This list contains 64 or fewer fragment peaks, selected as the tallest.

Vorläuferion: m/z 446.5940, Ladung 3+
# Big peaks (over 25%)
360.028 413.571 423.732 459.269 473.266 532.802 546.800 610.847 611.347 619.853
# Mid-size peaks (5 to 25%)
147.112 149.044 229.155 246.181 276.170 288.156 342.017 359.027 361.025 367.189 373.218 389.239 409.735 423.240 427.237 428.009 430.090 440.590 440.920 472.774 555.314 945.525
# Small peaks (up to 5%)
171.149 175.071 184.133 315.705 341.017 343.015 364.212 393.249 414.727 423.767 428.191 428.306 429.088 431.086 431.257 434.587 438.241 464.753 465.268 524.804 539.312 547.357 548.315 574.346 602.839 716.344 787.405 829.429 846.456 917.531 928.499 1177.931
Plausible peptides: {"RFRDASLVFKV": "99%"}
Modified residues: none | Chemical formula: C62H100N18O15 | Bonds covered: 6 of 10 | Protein: ATP-binding cassette sub-family E member 1 (ABCE1, P61221) | Location: 323-333 | Organism: Homo sapiens | Observed mass: 1336.760 Da | Order taken from the database: R1-D4, A5-S6
Peak annotations: 473.266 = b8++ | 546.800 = b9++ | 423.732 = b7++ | 611.347 = b10++ M+1 | 610.847 = b10++ | 288.156 = b4++ | 440.920 = precursor-NH3+++ | 276.170 = internal FK | 246.181 = y2 | 440.590 = precursor-H2O+++ | 945.525 = b8 | 367.189 = b6++ | 229.155 = y2-NH3 | 928.499 = b8-NH3 | 829.429 = b7-NH3 | 846.456 = b7 | 414.727 = b7-H2O++ | 917.531 = a8 | 464.753 = b8-NH3++ | 393.249 = y3 | 716.344 = b6-NH3

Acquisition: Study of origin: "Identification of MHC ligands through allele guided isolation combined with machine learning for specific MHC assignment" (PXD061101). Source organism: Homo sapiens. Sample details: strain: LP-1; material: cell line MHC class I immunopeptides; extract: 50% acetonitrile C18 elution. Measurement was carried out with no protease digestion. Instrument: Q Exactive, HCD.